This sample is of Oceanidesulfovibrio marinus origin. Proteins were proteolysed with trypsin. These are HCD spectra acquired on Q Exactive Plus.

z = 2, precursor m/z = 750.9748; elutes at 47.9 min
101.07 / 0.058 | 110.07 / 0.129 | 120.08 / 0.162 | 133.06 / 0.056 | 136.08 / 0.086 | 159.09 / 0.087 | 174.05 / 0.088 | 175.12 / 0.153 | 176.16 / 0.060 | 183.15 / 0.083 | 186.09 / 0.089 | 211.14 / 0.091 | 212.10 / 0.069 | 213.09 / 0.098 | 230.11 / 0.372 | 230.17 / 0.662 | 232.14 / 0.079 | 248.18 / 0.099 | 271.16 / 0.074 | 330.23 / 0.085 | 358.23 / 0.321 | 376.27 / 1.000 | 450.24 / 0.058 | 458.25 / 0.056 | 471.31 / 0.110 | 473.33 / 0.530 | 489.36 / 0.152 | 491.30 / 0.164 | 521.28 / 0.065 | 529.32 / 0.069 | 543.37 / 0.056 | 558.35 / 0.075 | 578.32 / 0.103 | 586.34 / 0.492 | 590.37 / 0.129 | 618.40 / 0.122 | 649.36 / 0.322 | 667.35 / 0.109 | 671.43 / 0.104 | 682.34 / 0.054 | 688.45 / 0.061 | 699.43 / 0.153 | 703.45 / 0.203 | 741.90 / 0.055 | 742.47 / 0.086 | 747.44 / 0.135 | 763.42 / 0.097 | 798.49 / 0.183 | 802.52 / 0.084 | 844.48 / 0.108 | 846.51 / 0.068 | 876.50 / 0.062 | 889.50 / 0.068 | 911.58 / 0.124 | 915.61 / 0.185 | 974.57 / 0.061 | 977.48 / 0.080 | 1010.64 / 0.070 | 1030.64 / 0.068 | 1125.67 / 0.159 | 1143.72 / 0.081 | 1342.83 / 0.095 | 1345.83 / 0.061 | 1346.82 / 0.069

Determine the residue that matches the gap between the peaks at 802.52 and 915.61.
Observed 113.09, residue mass 113.08, matched to leucine or isoleucine (L/I).

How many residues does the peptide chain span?
Peptide length = 9 residues.

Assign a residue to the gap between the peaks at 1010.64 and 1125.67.
The observed gap, 115.03, agrees with the residue mass of aspartate (D), 115.03.

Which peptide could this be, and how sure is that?
(tmt)-QLDLVLVDK(tmt)
Match confidence: 99%

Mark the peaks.
y1 (376.27), whole tag (230.17), b3 (586.34), b1 (358.23), y4 (703.45), y6 (915.61), b5 (798.49), y2 (491.30), b8 (1125.67), b4 (699.43), y3 (590.37), b6 (911.58), b2 (471.31), a4 (671.43), a1 (330.23), y5 (802.52), y8 (1143.72), a3 (558.35), b7 (1010.64), y7 (1030.64), immonium Q (101.07)

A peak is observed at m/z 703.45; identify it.
The signal at m/z 703.45 is annotated y4: the last 4 residues (LVDK), charge 1+.

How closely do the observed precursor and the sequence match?
Calculated m/z: 750.9737; error: +1.4 ppm.

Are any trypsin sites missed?
No.